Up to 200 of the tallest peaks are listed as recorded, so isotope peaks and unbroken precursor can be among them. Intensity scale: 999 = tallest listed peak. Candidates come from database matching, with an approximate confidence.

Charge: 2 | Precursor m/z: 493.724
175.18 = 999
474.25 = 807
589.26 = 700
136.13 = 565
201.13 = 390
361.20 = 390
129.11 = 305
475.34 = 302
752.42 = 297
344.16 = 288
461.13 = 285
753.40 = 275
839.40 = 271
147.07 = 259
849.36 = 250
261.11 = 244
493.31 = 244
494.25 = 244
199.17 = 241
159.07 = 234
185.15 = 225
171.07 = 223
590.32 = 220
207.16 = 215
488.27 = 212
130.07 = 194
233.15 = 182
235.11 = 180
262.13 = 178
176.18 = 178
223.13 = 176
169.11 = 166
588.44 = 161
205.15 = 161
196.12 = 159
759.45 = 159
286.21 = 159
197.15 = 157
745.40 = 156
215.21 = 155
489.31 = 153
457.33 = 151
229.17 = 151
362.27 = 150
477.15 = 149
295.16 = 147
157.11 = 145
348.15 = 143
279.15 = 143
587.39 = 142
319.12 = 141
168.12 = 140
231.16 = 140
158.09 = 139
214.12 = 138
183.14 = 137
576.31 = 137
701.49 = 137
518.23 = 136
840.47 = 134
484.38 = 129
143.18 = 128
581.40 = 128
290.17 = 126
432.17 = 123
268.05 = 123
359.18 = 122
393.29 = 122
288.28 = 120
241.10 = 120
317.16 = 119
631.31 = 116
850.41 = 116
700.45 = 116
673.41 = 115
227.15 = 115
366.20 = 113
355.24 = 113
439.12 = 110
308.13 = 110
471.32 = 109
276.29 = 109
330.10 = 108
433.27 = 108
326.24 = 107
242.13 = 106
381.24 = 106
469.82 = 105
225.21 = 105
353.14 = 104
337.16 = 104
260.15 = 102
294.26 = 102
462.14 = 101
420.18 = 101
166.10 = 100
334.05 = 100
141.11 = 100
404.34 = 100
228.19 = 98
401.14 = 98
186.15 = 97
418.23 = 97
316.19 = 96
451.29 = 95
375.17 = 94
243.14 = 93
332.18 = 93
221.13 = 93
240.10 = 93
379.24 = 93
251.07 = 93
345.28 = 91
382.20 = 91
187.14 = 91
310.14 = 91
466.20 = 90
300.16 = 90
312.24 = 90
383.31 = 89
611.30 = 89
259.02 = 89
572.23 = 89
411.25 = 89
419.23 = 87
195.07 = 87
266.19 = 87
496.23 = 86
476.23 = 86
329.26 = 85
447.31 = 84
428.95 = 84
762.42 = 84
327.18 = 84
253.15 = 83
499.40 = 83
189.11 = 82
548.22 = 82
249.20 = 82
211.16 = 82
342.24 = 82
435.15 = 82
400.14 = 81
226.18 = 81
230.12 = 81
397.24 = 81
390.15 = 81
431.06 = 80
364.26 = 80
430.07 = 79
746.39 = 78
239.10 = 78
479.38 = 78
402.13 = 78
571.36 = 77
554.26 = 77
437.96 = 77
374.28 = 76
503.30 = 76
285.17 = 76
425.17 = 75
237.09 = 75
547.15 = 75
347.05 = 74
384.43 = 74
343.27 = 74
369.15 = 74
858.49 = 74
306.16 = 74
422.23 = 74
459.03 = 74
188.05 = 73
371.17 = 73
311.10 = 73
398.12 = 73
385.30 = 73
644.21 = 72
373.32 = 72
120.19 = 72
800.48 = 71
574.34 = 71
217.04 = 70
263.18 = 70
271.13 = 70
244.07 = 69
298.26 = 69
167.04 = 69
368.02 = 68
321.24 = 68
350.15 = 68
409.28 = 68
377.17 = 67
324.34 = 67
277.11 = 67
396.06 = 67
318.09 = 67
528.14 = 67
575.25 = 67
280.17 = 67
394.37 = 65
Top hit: M(ox)SYDLWR (confidence 0.99)
Modified residues: oxidation on M1
Formula: C44H63N11O13S
Theoretical neutral mass: 985.4328 Da
Explained intensity: 20%
Protein match: Vacuolar protein sorting-associated protein 33B (Vps33b, P59016)
Species: Mus musculus
Measured neutral mass: 985.433 Da
Fragment assignments:
m/z 175.18: y1
m/z 361.20: y2
m/z 474.25: y3
m/z 589.26: y4
m/z 752.42: y5
m/z 839.40: y6
m/z 235.11: b2
m/z 157.11: y1-H2O
m/z 571.36: y4-H2O
m/z 217.04: b2-H2O
m/z 136.13: immonium Y
m/z 159.07: immonium W
m/z 475.34: y3 isotope
m/z 590.32: y4 isotope
m/z 840.47: y6 isotope

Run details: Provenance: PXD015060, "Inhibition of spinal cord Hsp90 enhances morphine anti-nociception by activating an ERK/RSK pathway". Material from Mus musculus was analysed. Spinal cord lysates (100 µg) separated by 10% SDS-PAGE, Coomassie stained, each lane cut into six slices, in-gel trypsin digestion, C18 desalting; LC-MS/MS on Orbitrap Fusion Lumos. Sample conditions: material: spinal cord lysate; extract: SDS-PAGE gel slice, in-gel trypsin digest. Instrument for these spectra: Orbitrap Fusion Lumos. Fragment m/z values are accurate only to about 0.5.